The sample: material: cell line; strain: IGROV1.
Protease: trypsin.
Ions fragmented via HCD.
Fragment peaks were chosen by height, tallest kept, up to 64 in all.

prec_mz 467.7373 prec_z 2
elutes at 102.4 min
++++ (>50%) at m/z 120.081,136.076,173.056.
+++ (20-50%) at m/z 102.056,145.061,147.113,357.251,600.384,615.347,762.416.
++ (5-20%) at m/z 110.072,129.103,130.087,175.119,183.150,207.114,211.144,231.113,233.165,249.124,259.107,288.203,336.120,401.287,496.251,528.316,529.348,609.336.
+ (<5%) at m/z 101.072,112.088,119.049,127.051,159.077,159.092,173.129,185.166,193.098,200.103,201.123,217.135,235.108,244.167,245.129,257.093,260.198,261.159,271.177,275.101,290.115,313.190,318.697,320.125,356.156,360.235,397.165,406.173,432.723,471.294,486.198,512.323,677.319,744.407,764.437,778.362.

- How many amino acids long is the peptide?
  It has 8 residues.

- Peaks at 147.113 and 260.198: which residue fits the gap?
  The difference is 113.085, which corresponds to leucine or isoleucine (L/I), residue mass 113.084.

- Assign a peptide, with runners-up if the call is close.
  (carb)-EFSGNPIK
Assignment confidence: near certain

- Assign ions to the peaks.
  b1 = 173.056; imm(F) = 120.081; imm(E) = 102.056; a1 = 145.061; y6 = 615.347; y7 = 762.416; y3 = 357.251; y1 = 147.113; internal PI-CO = 183.150; y5 = 528.316; y1-H2O = 129.103; y1-NH3 = 130.087; internal SGN = 259.107; internal FS-CO = 207.114; internal PI = 211.144; internal FS = 235.108; y2 = 260.198; internal SGNP = 356.156; internal FSGN = 406.173; y4 = 471.294; b2 = 320.125; y7-H2O = 744.407

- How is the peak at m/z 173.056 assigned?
  The ion b1 gives the peak at m/z 173.056; it corresponds to the first residue (E), charge 1+.

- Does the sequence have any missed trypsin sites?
  Zero.